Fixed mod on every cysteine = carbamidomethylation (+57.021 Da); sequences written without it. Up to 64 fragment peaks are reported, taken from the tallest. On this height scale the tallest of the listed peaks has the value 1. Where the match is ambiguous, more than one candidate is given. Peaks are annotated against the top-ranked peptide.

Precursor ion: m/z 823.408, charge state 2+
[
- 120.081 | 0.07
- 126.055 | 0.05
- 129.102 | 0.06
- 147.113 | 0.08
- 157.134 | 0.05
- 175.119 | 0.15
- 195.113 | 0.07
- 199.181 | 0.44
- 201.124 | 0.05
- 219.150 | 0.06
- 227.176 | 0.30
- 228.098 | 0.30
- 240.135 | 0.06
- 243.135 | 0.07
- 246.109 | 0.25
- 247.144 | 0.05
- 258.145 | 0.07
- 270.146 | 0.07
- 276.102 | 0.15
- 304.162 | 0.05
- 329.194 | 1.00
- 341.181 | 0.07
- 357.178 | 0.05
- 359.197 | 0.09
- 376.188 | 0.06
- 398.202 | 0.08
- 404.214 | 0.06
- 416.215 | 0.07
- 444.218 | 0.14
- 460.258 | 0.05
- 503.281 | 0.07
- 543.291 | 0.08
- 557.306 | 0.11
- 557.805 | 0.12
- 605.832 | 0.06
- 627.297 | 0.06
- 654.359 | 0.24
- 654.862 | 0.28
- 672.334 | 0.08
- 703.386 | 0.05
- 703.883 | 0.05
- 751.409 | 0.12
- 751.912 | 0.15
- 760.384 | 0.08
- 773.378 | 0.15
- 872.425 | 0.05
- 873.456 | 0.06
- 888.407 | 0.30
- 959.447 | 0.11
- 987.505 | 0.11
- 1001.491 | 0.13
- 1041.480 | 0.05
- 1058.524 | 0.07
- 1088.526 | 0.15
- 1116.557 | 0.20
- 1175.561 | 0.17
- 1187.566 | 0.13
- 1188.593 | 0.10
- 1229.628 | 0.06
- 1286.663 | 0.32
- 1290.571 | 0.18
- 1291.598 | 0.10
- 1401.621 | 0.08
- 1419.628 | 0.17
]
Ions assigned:
- 329.194: y3
- 199.181: a2
- 888.407: y8
- 227.176: b2
- 1290.571: y12
- 1419.628: y13
- 1175.561: y11
- 773.378: y7
- 1088.526: y10
- 175.119: y1
- 444.218: y4
- 1001.491: y9
- 543.291: y5
- 672.334: y6
- 1401.621: y13-H2O
- 243.135: LE internal
- 627.297: b6-H2O
- 201.124: SL internal
Likeliest peptide: LLEDSSLDTEVDPGR
Conf.: secure
Alternatives: none close
Molecular formula: C68H112N18O29; Calculated monoisotopic mass: 1644.7843 Da; Cleavages seen: 12 of 14; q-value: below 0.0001; From protein: RasGAP-activating-like protein 1 (Rasal1, Q9Z268); Species: Mus musculus; Observed mass: 1644.801 Da; Stretches of unproven order: P13-G14
Looks chimeric with: SSAIGIENIQEVQEK (2+), giving y1 147.113, b3 246.109, y3 404.214, b5 416.215, y4 503.281, y6 760.384, y9 1116.557, y11 1286.663

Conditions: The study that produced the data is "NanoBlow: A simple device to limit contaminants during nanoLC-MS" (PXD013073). Organism of origin: Mus musculus. Recorded for this sample: material: brain tryptic digest; dose: 100 ng peptide injected. Peptides were produced with trypsin as the protease. Spectra were recorded on Q Exactive using HCD fragmentation.